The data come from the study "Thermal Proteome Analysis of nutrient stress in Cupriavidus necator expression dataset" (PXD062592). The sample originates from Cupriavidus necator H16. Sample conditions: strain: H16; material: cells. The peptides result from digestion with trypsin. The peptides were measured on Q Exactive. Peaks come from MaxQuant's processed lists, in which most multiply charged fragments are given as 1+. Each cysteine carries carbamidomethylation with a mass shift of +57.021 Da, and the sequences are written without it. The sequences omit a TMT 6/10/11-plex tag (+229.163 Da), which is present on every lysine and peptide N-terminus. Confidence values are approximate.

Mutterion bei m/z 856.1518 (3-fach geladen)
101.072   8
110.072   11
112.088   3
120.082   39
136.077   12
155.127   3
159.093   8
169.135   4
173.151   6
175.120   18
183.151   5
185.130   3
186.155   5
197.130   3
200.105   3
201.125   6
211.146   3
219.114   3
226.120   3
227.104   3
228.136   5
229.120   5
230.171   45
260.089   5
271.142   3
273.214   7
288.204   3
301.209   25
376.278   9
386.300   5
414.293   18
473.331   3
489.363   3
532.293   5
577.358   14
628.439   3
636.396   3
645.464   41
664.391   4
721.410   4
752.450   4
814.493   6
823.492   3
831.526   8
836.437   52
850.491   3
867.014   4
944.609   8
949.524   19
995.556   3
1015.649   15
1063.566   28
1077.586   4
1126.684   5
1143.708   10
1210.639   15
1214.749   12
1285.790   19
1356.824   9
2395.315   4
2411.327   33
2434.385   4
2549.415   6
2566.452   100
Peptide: AIYSGDLNFAAAQALADKLR, 0.99
Elemental formula: C110[13C]8H190N28[15N]2O33
Calculated monoisotopic mass: 2565.4321 Da
Explained intensity: 81%
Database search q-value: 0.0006
From protein: 1-(5-phosphoribosyl)-5-[(5-phosphoribosylamino)methylideneamino] imidazole-4-carboxamide isomerase (hisA, Q0K692)
Location: 226-245
Organism: Cupriavidus necator
Precursor neutral mass: 2565.434 Da
Annotated peaks: 101.072 (immonium Q) | 112.088 (immonium R-NH3) | 120.082 (immonium F) | 136.077 (immonium Y) | 175.120 (y1+) | 185.130 (internal AL) | 200.105 (internal AQ) | 201.125 (internal DL-CO) | 219.114 (internal FA) | 228.136 (internal LN) | 229.120 (internal DL) | 230.171 (tag ion) | 260.089 (internal SGD) | 271.142 (internal AAQ) | 273.214 (a1+) | 288.204 (y2+) | 301.209 (b1+) | 386.300 (a2+) | 414.293 (b2+) | 577.358 (b3+) | 628.439 (y3-NH3+) | 636.396 (a4+) | 645.464 (y3+) | 664.391 (b4+) | 721.410 (b5+) | 752.450 (y12++) | 831.526 (y5+) | 836.437 (b6+) | 944.609 (y6+) | 949.524 (b7+) | 995.556 (y17++) | 1015.649 (y7+) | 1063.566 (b8+) | 1126.684 (y8-NH3+) | 1143.708 (y8+) | 1210.639 (b9+) | 1214.749 (y9+) | 1285.790 (y10+) | 1356.824 (y11+) | 2566.452 (prec+)